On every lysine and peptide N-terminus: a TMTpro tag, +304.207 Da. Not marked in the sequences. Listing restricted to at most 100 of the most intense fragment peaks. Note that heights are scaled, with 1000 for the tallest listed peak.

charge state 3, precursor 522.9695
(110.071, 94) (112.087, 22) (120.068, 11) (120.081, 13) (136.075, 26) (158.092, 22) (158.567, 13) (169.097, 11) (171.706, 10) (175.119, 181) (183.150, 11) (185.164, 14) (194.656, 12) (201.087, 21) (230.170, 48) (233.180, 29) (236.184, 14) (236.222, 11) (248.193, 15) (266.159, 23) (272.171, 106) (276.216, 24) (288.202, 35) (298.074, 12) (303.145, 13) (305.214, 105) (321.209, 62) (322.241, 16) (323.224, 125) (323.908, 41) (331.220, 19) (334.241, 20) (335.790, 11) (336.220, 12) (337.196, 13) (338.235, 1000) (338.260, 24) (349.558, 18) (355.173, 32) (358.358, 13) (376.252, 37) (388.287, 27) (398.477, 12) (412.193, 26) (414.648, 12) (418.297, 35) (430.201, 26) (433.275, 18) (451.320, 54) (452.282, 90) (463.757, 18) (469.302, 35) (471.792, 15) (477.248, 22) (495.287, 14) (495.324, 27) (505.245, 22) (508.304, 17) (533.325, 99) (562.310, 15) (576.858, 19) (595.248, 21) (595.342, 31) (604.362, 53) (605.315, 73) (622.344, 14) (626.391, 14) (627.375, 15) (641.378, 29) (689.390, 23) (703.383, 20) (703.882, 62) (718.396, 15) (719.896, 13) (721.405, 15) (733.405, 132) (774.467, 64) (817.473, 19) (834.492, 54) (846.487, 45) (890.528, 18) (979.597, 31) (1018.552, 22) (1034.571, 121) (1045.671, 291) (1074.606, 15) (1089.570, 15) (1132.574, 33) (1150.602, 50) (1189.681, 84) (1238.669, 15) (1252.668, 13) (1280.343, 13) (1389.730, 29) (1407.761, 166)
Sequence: LDAELVQYRR [very strong]
Elemental formula: C63[13C]7H116N18[15N]2O20; Protein: Golgb1 protein (Golgb1, B2RWW2); Residues: 2517-2526; Measured neutral mass: 1565.887 Da; Order not shown by the fragments: Q7-Y8
Explained peaks:
imm(R-NH3): 112.087
imm(Y): 136.075
y_1-NH3+: 158.092
y_1+: 175.119
cleaved tag: 305.214
y_2+: 331.220
b_1+: 418.297
b_2+: 533.325
b_3+: 604.362
y_4-NH3+: 605.315
y_4+: 622.344
y_5+: 721.405
b_4+: 733.405
y_6-NH3+: 817.473
y_6+: 834.492
b_5+: 846.487
y_8+: 1034.571
y_9-NH3+: 1132.574

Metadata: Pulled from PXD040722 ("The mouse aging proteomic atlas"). Organism of origin: Mus musculus. The digest was prepared with trypsin. Instrument used: Orbitrap Fusion Lumos.